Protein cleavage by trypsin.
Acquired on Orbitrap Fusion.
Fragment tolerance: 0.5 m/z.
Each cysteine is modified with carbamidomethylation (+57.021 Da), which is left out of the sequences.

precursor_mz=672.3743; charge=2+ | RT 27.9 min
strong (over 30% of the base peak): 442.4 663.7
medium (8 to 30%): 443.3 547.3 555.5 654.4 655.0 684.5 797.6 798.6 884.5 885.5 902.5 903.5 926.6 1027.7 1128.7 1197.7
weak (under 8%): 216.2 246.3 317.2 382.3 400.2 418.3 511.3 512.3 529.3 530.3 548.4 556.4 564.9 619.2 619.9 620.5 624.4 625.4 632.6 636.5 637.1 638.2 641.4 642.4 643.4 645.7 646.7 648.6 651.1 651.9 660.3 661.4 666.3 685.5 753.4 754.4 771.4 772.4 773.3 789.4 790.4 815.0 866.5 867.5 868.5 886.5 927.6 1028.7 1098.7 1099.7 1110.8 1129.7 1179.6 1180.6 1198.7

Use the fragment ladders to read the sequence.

Charge 2+ and m/z 672.3743 put the neutral mass of the precursor at 1342.734 Da.

y ladder from the C-terminus, baseline water + proton = 19.018:
y2 246.3: +227.3 = a gap that may be A + R, or K/Q + V, or L/I + N (this step gives no order)
y4 442.4: +196.1 = a gap that may be P + V (this step gives no order)
y5 555.5: +113.1 = L/I
y6 684.5: +129.0 = E
y7 797.6: +113.1 = L/I
y8 926.6: +129.0 = E
y9 1027.7: +101.1 = T
y10 1128.7: +101.0 = T
From the end of the y ladder to the whole peptide (MH+): 215.0 = a gap that may be K/Q + S, or N + T (this step gives no order)

b series, reading in from the N-terminus, initial value a proton (1.007):
b2 216.2: +215.2 = a gap that may be K/Q + S, or N + T (this step gives no order)
b3 317.2: +101.0 = T
b5 547.3: +230.1 = a gap that may be D + D, or E + T, or M + V (this step gives no order)
b6 660.3: +113.0 = L/I
b7 789.4: +129.1 = E
b8 902.5: +113.1 = L/I
b10 1098.7: +196.2 = a gap that may be P + V (this step gives no order)
b11 1197.7: +99.0 = V
Gap between the last b ion and the whole peptide (MH+, less water): 128.0 = K/Q

From these steps alone: {215.2}TTELEL{196.2}V(K/Q). I and L are not distinguished.

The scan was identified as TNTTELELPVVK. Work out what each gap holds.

215.2: TN, 215.091 by calculation
196.2: PV, 196.121 by calculation
Whole peptide: calculated 1342.734 Da, measured 1342.734.

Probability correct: 0.99
Matched peaks: b2 216.2, y2 246.3, b3 317.2, b4-H2O 400.2, y4 442.4, y4 iso1 443.3, b5-H2O 529.3, b5 547.3, b5 iso1 548.4, y5 555.5, y5 iso1 556.4, b6-H2O 642.4, b6 660.3, b6 iso1 661.4, precursor-H2O++ 663.7, y6 684.5, y6 iso1 685.5, b7-H2O 771.4, b7-NH3 772.4, b7-NH3 iso1 773.3, b7 789.4, b7 iso1 790.4, y7 797.6, y7 iso1 798.6, b8-H2O 884.5, b8-NH3 885.5, b8-NH3 iso1 886.5, b8 902.5, b8 iso1 903.5, y8 926.6, y8 iso1 927.6, y9 1027.7, y9 iso1 1028.7, b10 1098.7, b10 iso1 1099.7, y10 1128.7, y10 iso1 1129.7, b11 1197.7, b11 iso1 1198.7